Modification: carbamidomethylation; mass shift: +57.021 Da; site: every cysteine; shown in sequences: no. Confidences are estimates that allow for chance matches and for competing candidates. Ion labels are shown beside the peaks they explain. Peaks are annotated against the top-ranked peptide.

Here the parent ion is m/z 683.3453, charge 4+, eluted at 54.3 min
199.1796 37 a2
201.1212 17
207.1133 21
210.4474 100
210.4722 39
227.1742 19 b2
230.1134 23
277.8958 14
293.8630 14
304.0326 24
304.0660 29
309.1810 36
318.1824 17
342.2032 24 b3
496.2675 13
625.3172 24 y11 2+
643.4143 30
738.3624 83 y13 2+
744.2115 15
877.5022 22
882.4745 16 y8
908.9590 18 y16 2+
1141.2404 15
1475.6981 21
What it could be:
1. LLDVESEQLEVPEHTEHEATAVVR (prob. 0.90)
PTMs: none; Monoisotopic mass: 2729.3508 Da; Precursor error: +0.5 ppm; Measured neutral mass: 2729.352 Da; Order taken from the database: V4-Q8, L9-V11, P12-E13, H14-E16, H17-R24

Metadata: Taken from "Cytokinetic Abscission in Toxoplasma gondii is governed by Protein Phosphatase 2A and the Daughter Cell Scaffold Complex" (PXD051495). organism=Toxoplasma gondii. The study characterizes a predicted protein phosphatase 2A complex (PP2A-2) and Daughter Cell Scaffold proteins needed for cytokinetic abscission in Toxoplasma gondii tachyzoites. Co-immunoprecipitation of epitope-tagged PP2A-A2 (myc) and PP2A-C2 (Ty) from conditional knockdown strains, with the parental DiCre strain as control, was analysed by mass spectrometry to find interacting partners, in one biological replicate; the soluble input fraction was also analysed. Enzyme used for proteolysis: trypsin. Acquisition was done on Q Exactive HF.